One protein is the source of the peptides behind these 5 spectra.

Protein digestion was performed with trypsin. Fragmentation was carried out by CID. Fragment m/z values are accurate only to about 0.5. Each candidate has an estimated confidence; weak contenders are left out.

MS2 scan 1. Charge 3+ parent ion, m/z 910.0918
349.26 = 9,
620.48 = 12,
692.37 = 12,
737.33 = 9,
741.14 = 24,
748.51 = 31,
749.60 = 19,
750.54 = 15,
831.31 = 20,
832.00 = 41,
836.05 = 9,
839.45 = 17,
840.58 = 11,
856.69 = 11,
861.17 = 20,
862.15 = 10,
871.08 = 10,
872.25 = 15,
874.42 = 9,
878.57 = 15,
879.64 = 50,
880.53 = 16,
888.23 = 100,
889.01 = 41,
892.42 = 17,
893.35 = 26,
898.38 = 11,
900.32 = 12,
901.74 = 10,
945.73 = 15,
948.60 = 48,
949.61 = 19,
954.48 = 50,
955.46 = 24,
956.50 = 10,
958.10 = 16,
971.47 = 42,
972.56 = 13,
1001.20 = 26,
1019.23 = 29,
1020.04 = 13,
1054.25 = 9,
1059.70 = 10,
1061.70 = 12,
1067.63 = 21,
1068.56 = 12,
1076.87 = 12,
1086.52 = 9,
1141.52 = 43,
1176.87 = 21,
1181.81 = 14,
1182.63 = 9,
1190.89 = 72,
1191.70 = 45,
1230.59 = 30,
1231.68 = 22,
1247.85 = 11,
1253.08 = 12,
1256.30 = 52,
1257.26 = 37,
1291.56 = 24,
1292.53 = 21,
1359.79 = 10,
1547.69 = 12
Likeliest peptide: HM(ox)QVGPAYAPITSEYLDFDEVMAK
Reliability: secure
Close rivals: none found
Peak labels:
  349.26 y3
  692.37 y6
  737.33 b7
  831.31 y14 2+ or b15 2+
  839.45 y7
  840.58 y7 13C
  879.64 y15 2+
  888.23 b16 2+
  900.32 b8
  945.73 b17 2+
  954.48 y8
  955.46 y8 13C
  971.47 b9
  972.56 b9 13C
  1019.23 b18 2+
  1067.63 y9
  1076.87 b19 2+
  1181.81 b21-H2O 2+ or b11
  1190.89 b21 2+
  1230.59 y10
  1231.68 y10 13C
  1256.30 b22 2+
  1291.56 b23 2+
  1359.79 y11
  1547.69 y13

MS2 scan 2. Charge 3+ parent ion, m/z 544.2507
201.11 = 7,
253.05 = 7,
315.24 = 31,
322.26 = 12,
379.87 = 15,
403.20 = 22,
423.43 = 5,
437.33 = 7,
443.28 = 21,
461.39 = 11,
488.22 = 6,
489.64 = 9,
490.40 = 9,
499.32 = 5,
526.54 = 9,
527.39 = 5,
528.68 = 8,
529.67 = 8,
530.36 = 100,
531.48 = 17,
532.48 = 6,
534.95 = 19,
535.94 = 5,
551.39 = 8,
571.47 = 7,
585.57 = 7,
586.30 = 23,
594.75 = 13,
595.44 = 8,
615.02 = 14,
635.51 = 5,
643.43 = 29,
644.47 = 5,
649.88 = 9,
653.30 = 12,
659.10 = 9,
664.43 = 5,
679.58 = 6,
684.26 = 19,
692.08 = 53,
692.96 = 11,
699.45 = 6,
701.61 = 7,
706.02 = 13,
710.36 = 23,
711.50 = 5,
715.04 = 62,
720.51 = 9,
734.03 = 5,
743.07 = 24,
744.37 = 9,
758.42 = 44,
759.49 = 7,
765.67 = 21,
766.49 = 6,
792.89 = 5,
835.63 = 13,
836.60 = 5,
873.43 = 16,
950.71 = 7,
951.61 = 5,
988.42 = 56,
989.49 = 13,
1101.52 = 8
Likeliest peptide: AMAESYGYDISQPAK
Reliability: secure
Close rivals: none found
Peak labels:
  201.11 y2-NH3
  315.24 y3
  322.26 y6 2+
  379.87 y7 2+
  403.20 b4
  437.33 b8 2+
  443.28 y4
  461.39 y8 2+
  489.64 y9 2+
  530.36 y5
  531.48 y5 13C
  551.39 b10 2+
  571.47 y10 2+
  594.75 b11 2+
  615.02 y11 2+
  643.43 y6
  644.47 y6 13C
  649.88 b12-H2O 2+
  653.30 b6
  659.10 b12 2+
  679.58 y12 2+
  706.02 y13-H2O 2+
  710.36 b7
  711.50 b7 13C
  715.04 y13 2+
  734.03 b14-H2O 2+
  743.07 b14 2+
  758.42 y7
  759.49 y7 13C
  873.43 b8
  988.42 b9
  989.49 b9 13C
  1101.52 b10

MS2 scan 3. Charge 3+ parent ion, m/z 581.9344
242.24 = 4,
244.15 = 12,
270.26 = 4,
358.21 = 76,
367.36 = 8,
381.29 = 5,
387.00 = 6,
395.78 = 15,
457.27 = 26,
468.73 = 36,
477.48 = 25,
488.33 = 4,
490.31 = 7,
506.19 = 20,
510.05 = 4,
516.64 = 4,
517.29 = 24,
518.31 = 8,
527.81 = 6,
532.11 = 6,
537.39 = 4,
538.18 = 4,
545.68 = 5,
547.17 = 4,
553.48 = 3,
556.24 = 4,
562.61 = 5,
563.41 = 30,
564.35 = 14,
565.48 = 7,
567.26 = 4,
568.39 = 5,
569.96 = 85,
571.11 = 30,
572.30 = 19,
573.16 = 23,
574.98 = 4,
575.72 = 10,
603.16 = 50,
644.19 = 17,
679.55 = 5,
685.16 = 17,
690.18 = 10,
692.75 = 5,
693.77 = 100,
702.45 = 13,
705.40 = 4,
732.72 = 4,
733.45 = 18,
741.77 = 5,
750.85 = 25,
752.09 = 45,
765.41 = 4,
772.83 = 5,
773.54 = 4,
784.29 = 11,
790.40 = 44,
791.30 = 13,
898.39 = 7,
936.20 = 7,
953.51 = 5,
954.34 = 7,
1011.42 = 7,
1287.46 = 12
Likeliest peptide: MAEEAASTYGFEVNPK
Reliability: secure
Close rivals: none found
Peak labels:
  244.15 y2
  358.21 y3
  367.36 y6 2+
  395.78 y7 2+
  457.27 y4
  477.48 y8 2+
  506.19 b10 2+
  527.81 y9 2+
  532.11 b5
  568.39 y5-H2O
  603.16 b6
  644.19 b12 2+
  690.18 b7
  693.77 b13 2+
  733.45 y6
  741.77 b14-H2O 2+
  750.85 b14 2+
  790.40 y7
  953.51 y8
  954.34 b9
  1011.42 b10
  1287.46 b12

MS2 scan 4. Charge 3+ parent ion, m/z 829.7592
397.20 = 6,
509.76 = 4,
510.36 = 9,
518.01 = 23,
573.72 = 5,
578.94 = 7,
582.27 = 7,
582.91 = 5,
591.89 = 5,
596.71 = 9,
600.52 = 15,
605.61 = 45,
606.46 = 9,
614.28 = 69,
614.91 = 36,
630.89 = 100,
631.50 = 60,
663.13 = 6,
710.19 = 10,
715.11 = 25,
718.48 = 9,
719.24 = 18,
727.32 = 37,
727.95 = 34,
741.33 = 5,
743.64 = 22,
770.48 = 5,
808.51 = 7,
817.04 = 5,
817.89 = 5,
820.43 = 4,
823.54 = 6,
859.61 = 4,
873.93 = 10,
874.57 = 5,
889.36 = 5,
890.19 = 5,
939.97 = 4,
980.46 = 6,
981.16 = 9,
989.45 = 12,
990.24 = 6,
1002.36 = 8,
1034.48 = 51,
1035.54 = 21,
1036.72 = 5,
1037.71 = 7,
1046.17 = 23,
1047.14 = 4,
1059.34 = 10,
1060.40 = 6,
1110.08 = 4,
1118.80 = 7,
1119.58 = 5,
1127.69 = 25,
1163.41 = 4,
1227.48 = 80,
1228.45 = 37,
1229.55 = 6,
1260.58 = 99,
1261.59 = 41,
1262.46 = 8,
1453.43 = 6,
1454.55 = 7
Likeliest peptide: FLHTLENM(ox)GPAPEPNLTVLYSK
Reliability: secure
Close rivals: none found
Peak labels:
  397.20 y3
  510.36 y4
  518.01 y9 2+
  582.27 y10 2+
  614.28 b11 2+
  630.89 y11 2+
  710.19 y6
  715.11 y13 2+
  718.48 b13-H2O 2+
  727.32 b13 2+
  741.33 b6
  817.04 y15 2+
  823.54 y7
  873.93 y16 2+
  889.36 b16 2+
  939.97 b17 2+
  980.46 b18-H2O 2+
  989.45 b18 2+
  1002.36 b8
  1034.48 y9
  1035.54 y9 13C
  1046.17 b19 2+
  1059.34 b9
  1060.40 b9 13C
  1127.69 b20 2+
  1163.41 y10
  1227.48 b11
  1228.45 b11 13C
  1260.58 y11
  1261.59 y11 13C

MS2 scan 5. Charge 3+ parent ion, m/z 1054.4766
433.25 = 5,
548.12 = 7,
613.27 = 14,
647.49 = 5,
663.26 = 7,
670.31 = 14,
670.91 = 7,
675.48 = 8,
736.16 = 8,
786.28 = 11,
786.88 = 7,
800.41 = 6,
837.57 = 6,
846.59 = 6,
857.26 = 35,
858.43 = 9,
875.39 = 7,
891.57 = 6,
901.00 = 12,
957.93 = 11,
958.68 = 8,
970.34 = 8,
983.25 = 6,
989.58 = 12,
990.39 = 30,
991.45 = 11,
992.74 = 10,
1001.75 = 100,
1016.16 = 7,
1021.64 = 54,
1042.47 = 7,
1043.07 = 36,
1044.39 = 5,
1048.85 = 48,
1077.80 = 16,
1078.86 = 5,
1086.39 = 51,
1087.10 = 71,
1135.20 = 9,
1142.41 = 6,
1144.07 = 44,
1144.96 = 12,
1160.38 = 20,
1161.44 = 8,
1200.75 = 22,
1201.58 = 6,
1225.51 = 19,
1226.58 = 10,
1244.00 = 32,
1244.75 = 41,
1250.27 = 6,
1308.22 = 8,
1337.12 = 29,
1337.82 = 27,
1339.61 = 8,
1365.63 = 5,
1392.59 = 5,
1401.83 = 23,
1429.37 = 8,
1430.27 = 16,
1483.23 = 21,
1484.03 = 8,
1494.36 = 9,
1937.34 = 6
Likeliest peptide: VPYEWSLDGISNTQTMNPASLGHDDEER
Reliability: secure
Close rivals: none found
Peak labels:
  433.25 y3
  548.12 y4
  613.27 y11 2+
  663.26 y5
  670.31 y12 2+
  675.48 b5
  736.16 y13 2+
  786.28 y14 2+
  800.41 y6
  837.57 b15-H2O 2+
  846.59 b15 2+
  857.26 y7
  858.43 y7 13C
  875.39 b7
  901.00 y16 2+
  957.93 y17 2+
  970.34 y8
  990.39 b8
  991.45 b8 13C
  992.74 y18-H2O 2+ or y18-NH3 2+
  1001.75 y18 2+
  1021.64 y27 3+
  1077.80 y20-H2O 2+ or y20-NH3 2+
  1086.39 y20 2+
  1135.20 y21-H2O 2+
  1142.41 b10-H2O
  1144.07 y21 2+
  1160.38 b10
  1161.44 b10 13C
  1200.75 y22 2+
  1225.51 y11
  1226.58 y11 13C
  1244.00 y23 2+
  1250.27 b23 2+
  1337.12 y24 2+
  1339.61 y12
  1392.59 y25-H2O 2+
  1401.83 y25 2+
  1483.23 y26 2+
  1494.36 b27 2+

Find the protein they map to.
Formate acetyltransferase (SAMN02745229_02783, A0A1M5ZWD1, Butyrivibrio fibrisolvens).

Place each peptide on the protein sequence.
MAEEAASTYGFEVNPK (124-139), AMAESYGYDISQPAK (238-252), FLHTLENMGPAPEPNLTVLYSK (359-380), HMQVGPAYAPITSEYLDFDEVMAK (463-486), VPYEWSLDGISNTQTMNPASLGHDDEER (662-689).

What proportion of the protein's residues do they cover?
Of the 764 residues in the protein, the peptides cover 105, or 14%.